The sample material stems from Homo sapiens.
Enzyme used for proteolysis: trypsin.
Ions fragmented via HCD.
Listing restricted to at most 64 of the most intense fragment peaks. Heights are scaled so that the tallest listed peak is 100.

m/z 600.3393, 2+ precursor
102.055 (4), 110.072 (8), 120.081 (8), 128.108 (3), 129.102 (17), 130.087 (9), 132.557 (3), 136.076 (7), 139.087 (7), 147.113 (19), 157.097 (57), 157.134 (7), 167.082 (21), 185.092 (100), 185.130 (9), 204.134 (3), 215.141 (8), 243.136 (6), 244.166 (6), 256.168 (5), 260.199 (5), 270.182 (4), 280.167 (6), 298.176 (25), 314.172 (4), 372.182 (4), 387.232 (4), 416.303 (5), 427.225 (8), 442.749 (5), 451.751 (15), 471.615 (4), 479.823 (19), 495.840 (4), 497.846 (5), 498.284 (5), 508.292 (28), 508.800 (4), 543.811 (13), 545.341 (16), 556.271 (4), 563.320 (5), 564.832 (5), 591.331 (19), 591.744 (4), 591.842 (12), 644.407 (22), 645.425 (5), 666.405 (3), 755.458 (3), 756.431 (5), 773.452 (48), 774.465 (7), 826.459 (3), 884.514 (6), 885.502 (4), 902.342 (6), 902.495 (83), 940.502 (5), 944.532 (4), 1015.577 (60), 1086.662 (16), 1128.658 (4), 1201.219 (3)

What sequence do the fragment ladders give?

For precursor m/z 600.3393 and charge 2+: neutral mass 1198.664 Da.

Here is the y series, read from the C-terminus and starting from water plus a proton (19.018):
y1 147.113: +128.095 = K
y2 260.199: +113.086 = L/I
y3 416.303: +156.104 = R
y4 545.341: +129.038 = E
y5 644.407: +99.066 = V
y6 773.452: +129.045 = E
y7 902.495: +129.043 = E
y8 1015.577: +113.082 = L/I
From the last y ion to the intact peptide (MH+): 184.09 = a gap that fits P + S (order open)

b series, read from the N-terminus, beginning at a proton (1.007):
b2 185.092: +184.085 = a gap that fits P + S (order open)
b3 298.176: +113.084 = L/I

Partial sequence: {184.085}LEEVERLK. L stands for leucine or isoleucine, which have the same mass.

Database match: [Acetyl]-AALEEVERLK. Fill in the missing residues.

[Acetyl]-AA weighs 184.085, for the gap of 184.085.
Whole peptide: calculated 1198.656 Da, measured 1198.664.

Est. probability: 0.90
Ion assignments:
immonium E: 102.055
y1-H2O+: 129.102
y1-NH3+: 130.087
y1+: 147.113
a2+: 157.097
internal AL-CO: 157.134
b2-H2O+: 167.082
b2+: 185.092
internal AL: 185.130
internal LE-CO: 215.141
internal LE: 243.136
y2+: 260.199
a3+: 270.182
b3-H2O+: 280.167
b3+: 298.176
internal ALE: 314.172
y6++: 387.232
y3+: 416.303
y7-H2O++: 442.749
y7++: 451.751
y8++: 508.292
y9++: 543.811
y4+: 545.341
precursor-H2O++: 591.331
y5+: 644.407
y6-NH3+: 756.431
y6+: 773.452
y7+: 902.495
y8+: 1015.577